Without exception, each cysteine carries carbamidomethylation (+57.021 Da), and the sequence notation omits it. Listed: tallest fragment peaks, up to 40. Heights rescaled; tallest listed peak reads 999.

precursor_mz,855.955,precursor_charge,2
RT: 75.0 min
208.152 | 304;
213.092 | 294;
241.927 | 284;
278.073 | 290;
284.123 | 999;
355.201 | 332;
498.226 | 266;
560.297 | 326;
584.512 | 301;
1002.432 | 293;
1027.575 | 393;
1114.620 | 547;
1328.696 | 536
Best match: GPEVDVSGPK(lac)LNIEGK [35%]
Neutral mass: 1709.895 Da
Peak identities: 284.123 is b3, 498.226 is b5, 560.297 is y5, 1027.575 is y9, 1114.620 is y10, 1328.696 is y12

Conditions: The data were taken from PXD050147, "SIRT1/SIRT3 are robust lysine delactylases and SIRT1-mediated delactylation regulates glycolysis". organism=Homo sapiens. Recorded for this sample: strain: HepG2; material: cells; health: hepatoblastoma; genotype: wild type; extract: lysine lactylation peptide enrichment (pan anti-Kla). Cleavage enzyme: trypsin. Measured on Q Exactive HF (HCD).